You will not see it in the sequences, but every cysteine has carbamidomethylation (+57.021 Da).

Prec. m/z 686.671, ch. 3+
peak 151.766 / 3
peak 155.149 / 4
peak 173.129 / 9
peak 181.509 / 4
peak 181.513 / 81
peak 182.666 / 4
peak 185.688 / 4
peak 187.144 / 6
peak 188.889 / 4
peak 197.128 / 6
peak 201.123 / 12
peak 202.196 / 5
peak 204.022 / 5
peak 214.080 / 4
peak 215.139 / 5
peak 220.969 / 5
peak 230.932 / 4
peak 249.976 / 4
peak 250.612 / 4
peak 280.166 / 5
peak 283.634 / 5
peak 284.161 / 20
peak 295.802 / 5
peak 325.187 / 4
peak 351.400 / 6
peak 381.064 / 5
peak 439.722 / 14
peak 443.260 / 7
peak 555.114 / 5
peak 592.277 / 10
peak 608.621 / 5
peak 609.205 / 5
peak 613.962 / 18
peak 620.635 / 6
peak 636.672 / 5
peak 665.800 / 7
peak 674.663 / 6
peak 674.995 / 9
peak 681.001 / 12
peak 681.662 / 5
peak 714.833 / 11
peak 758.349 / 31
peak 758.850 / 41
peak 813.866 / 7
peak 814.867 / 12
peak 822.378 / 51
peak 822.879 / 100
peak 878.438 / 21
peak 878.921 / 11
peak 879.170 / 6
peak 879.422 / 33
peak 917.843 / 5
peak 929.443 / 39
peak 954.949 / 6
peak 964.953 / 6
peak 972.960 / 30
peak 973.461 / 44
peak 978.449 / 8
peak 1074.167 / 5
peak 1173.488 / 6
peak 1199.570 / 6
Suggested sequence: LSTLQSVRPAYMDEYER (prob. 90%)
Formula: C89H140N24O30S
Calculated mass: 2056.9888 Da
Bonds covered: 7 of 16
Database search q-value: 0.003
Organism: Chlamydomonas reinhardtii
Order not shown by the fragments: V7-R8, P9-R17
Assigned peaks: y9 1173.488; y11^2 +VR 714.833; y12^2 +S 758.349; y13^2 +Q 822.378; y14^2 +L 878.921; y15^2 +T 929.443; y16^2 +S 972.960; b2 +LS 201.123; b8^2 443.260; y13-NH3^2 813.866; b3-H2O 284.161; a2 173.129; p-NH3^3 681.001; y12^2 13C 758.850; y13^2 13C 822.879; y16^2 13C 973.461

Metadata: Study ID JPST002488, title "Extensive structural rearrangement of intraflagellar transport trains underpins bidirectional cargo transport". Organism(s): Chlamydomonas reinhardtii. Conditions of this sample: strain: CC-4422 (dhc1b-3, mt+); genotype: dhc1b-3 temperature-sensitive dynein-2 heavy chain mutant; material: cilia; treatment: 34 °C for 10 hours, in situ DSSO cross-linking; medium: Tris-acetate-phosphate (TAP); extract: DSSO cross-linked peptides, size exclusion chromatography fraction; fraction: SEC A2. Proteolysis: trypsin. Instrument: Orbitrap Eclipse.